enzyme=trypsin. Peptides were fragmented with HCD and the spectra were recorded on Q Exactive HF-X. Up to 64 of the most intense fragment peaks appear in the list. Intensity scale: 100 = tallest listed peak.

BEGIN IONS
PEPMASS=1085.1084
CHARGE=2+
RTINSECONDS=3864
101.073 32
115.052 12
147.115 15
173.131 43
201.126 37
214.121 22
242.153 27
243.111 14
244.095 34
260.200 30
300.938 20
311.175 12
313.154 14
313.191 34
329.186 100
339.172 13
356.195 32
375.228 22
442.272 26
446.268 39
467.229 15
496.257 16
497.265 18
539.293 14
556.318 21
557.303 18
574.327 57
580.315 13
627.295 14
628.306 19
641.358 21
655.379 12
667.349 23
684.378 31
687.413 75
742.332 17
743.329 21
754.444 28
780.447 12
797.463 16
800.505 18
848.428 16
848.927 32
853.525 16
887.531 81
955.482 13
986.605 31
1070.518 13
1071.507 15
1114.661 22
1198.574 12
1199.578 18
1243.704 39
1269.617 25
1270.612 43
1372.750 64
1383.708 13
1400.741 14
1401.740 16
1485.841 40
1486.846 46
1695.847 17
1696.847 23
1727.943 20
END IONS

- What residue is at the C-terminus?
  Residue: lysine (K).

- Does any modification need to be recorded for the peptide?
  The answer is no.

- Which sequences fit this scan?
  SIQLNQLEEQVSIIQADLK (very strong, 99%)

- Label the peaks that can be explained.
  329.186 [b3], 887.531 [y8], 687.413 [y6], 1372.750 [y12], 574.327 [y5], 1486.846 [y13 iso1], 173.131 [a2], 1485.841 [y13], 1243.704 [y11], 446.268 [y4], 201.126 [b2], 313.191 [IQA internal], 356.195 [QLN internal], 101.073 [imm(Q)], 986.605 [y9], 684.378 [b6], 260.200 [y2], 242.153 [IQ internal], 442.272 [b4], 667.349 [b6-NH3], 1114.661 [y10], 375.228 [y3], 556.318 [b5], 1727.943 [y15], 800.505 [y7], 557.303 [y5-NH3], 797.463 [b7], 147.115 [y1], 243.111 [NQ internal], 539.293 [b5-NH3], 311.175 [b3-H2O]